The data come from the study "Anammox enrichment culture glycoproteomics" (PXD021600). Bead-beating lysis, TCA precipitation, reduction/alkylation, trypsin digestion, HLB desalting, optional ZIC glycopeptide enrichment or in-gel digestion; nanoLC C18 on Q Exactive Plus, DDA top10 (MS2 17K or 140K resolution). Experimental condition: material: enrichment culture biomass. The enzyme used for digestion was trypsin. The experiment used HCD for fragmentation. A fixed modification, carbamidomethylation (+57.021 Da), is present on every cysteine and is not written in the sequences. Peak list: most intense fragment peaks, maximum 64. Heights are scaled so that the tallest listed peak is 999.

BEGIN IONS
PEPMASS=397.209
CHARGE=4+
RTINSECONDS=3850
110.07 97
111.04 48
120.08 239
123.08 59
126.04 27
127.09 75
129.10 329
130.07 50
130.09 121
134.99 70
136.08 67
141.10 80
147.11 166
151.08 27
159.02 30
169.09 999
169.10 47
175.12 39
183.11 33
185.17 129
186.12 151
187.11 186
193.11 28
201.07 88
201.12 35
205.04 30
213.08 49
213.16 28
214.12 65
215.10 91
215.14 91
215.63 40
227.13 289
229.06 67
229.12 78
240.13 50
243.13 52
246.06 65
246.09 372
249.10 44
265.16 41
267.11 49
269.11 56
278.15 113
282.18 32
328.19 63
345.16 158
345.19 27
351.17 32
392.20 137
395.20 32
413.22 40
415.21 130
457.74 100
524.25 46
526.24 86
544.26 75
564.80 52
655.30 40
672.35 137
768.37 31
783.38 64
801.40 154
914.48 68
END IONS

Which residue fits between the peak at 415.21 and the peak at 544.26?
The interval measures 129.05 and matches glutamate (E), residue mass 129.04.

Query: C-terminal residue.
K (lysine).

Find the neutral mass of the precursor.
The expression (m/z − 1.00728) × 4 evaluates to 1584.807 Da.

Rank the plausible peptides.
1. MNVIDVIEKEHMK, 99%

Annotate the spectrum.
imm H (110.07); y1-18 (129.10); y1-17 (130.09); y1 (147.11); b2-17 (229.06); b2 (246.09); y2 (278.15); internal VID (328.19); b3 (345.16); y6-18^2+ (392.20); internal KEH (395.20); y3 (415.21); y7^2+ (457.74); internal EKEH (524.25); y4-18 (526.24); y4 (544.26); y9^2+ (564.80); y6-18 (783.38); y6 (801.40); y7 (914.48)

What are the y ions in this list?
y1, y2, y3, y4, y6, y7 and y9.

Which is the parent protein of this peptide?
Large ribosomal subunit protein bL19 (RPL19, Q1Q245, Kuenenia stuttgartiensis), residues 6 to 18.

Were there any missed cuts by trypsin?
n = 1; after K9.